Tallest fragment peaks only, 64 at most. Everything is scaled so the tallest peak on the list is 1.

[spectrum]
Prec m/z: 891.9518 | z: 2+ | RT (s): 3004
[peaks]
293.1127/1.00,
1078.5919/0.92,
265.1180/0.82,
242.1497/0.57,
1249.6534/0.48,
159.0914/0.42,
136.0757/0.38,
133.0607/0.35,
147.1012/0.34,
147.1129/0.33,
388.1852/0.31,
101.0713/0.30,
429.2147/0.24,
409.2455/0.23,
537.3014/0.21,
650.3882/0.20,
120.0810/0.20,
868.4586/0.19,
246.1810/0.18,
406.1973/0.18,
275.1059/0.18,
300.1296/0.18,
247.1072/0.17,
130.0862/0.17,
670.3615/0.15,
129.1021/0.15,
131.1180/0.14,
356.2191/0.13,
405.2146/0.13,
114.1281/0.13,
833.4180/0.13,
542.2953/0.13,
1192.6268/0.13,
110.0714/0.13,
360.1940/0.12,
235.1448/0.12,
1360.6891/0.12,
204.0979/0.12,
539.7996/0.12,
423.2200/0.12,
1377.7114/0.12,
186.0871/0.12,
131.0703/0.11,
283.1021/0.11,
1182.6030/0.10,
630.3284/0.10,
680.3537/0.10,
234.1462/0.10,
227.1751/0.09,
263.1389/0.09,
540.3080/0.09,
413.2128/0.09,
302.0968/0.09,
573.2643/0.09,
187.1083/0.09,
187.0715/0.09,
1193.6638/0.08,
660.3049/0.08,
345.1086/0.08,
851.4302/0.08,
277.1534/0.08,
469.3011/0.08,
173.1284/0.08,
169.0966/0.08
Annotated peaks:
mz,ion
147.1129,y1 +K
246.1810,y2 +V
409.2455,y3 +Y
537.3014,y4 +Q
650.3882,y5 +L
868.4586,y6 +W(diox)
1078.5919,y8 +PL
539.7996,y8^2
1192.6268,y9 +N
1249.6534,y10 +G
1377.7114,y11 +Q
293.1127,b2 +EY
406.1973,b3 +L
129.1021,y1-18
130.0862,y1-17
851.4302,y6-17
1360.6891,y11-17
275.1059,b2-18
388.1852,b3-18
573.2643,b5-18
265.1180,a2
186.0871,internal QG
235.1448,internal YV-28
242.1497,internal LQ
263.1389,internal YV
277.1534,internal YL
300.1296,internal QGN
405.2146,internal YLQ
413.2128,internal LQGN
429.2147,internal PLW(diox)
542.2953,internal PLW(diox)L
833.4180,internal PLW(diox)LQY
101.0713,imm. Q
136.0757,imm. Y
159.0914,imm. W
First choice: EYLQGNPLW(diox)LQYVK (prob. 90%)
Chemical formula: C84H123N19O24
Calculated monoisotopic mass: 1781.8988 Da
Precursor error: -5.5 ppm
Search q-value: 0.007
Measured neutral mass: 1781.889 Da

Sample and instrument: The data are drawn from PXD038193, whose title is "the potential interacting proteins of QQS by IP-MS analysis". Organism of origin: Arabidopsis thaliana. The sample: material: anthers; time: flower stage 12-15; genotype: QQS overexpression (35S:QQS-GFP); extract: anti-GFP immunoprecipitation. Digested with trypsin. Instrument = LTQ; fragmentation = HCD.